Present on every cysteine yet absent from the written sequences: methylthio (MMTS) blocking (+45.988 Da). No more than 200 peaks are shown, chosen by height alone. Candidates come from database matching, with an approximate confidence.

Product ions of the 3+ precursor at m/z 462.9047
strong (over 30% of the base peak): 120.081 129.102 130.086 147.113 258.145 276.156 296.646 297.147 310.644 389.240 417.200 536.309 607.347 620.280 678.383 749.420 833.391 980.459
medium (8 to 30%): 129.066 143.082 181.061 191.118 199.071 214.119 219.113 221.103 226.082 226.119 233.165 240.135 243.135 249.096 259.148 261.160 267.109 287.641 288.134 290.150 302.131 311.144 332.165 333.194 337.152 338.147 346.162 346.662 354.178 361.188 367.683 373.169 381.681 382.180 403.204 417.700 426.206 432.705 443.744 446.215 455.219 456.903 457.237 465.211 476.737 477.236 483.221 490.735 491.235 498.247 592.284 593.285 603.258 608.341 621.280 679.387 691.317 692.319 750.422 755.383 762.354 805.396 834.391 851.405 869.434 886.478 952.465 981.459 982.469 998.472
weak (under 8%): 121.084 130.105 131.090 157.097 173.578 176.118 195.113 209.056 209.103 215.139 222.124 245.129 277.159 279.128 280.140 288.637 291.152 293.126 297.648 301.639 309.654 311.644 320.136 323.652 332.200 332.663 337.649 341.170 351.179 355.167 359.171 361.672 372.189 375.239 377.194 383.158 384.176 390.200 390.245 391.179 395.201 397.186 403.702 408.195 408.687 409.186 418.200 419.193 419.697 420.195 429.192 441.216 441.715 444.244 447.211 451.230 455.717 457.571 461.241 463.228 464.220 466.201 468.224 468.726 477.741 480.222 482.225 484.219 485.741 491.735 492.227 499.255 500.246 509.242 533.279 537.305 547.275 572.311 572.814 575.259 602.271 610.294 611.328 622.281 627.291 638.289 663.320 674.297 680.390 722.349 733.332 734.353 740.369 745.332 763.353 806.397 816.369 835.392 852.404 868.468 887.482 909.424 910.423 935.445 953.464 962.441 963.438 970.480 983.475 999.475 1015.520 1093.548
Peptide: ENKEHAAAFIEK 99%
Molecular formula: C61H95N17O20 | Theoretical neutral mass: 1385.6939 Da | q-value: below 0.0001 | From protein: ABPA2 (Scgb1b2, O35176) | Position in protein: 75-86 | Protein's organism: Mus musculus | Measured neutral mass: 1385.692 Da | Residues whose order the peaks leave open: E1-N2
Interpreted peaks:
120.081 → imm F
121.084 → imm F isotope
129.102 → y1-H2O
130.086 → y1-NH3
130.105 → y1-H2O isotope
131.090 → y1-NH3 isotope
143.082 → int AA
147.113 → y1
191.118 → int AF-CO
209.103 → int HA
214.119 → int AAA
215.139 → int IE-CO
219.113 → int AF
226.082 → b2-H2O
233.165 → int FI-CO
243.135 → int IE
249.096 → int EH-H2O
258.145 → y2-H2O
259.148 → y2-H2O isotope
261.160 → int FI
267.109 → int EH
276.156 → y2
277.159 → y2 isotope
280.140 → int HAA
290.150 → int AAF
291.152 → int AAF isotope
310.644 → b5-H2O++
311.144 → b5-H2O++ isotope
311.644 → b5-H2O++ 2nd isotope
320.136 → int EHA-H2O
332.200 → int AFI
338.147 → int EHA
346.162 → b6-H2O++
346.662 → b6-H2O++ isotope
351.179 → int HAAA
354.178 → b3-H2O
355.167 → b6++
361.188 → int AAAF
372.189 → b3
377.194 → int KEH-H2O
381.681 → b7-H2O++
382.180 → b7-H2O++ isotope
389.240 → y3
390.200 → int FIE
390.245 → y3 isotope
395.201 → int KEH
409.186 → int EHAA
417.200 → b8-H2O++
417.700 → b8-H2O++ isotope
418.200 → b8-H2O++ 2nd isotope
426.206 → b8++
443.744 → y8++
444.244 → y8++ isotope
456.903 → precursor-H2O+++
457.237 → precursor-H2O+++ isotope
457.571 → precursor-H2O+++ 2nd isotope
461.241 → int AFIE
483.221 → b4-H2O
490.735 → b9-H2O++
491.235 → b9-H2O++ isotope
491.735 → b9-H2O++ 2nd isotope
536.309 → y4
547.275 → b10-H2O++
572.311 → y10++
572.814 → y10++ isotope
607.347 → y5
610.294 → a5
620.280 → b5-H2O
621.280 → b5-H2O isotope
622.281 → b5-H2O 2nd isotope
638.289 → b5
678.383 → y6
679.387 → y6 isotope
680.390 → y6 2nd isotope
691.317 → b6-H2O
692.319 → b6-H2O isotope
749.420 → y7
750.422 → y7 isotope
762.354 → b7-H2O
763.353 → b7-H2O isotope
833.391 → b8-H2O
834.391 → b8-H2O isotope
835.392 → b8-H2O 2nd isotope
851.405 → b8
852.404 → b8 isotope
868.468 → y8-H2O
886.478 → y8
887.482 → y8 isotope
970.480 → a9
980.459 → b9-H2O
981.459 → b9-H2O isotope
982.469 → b9-H2O 2nd isotope
983.475 → b9-H2O 3rd isotope
998.472 → b9
999.475 → b9 isotope
1015.520 → y9
1093.548 → b10-H2O

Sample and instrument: Source organism: Mus musculus. Sample details: material: lacrimal gland; strain: BALB/c; health: healthy control; time: 38 weeks of age; extract: urea lysate, S-Trap tryptic digest. The sample was digested using trypsin. Instrument: Orbitrap Fusion ETD (fragmentation by HCD).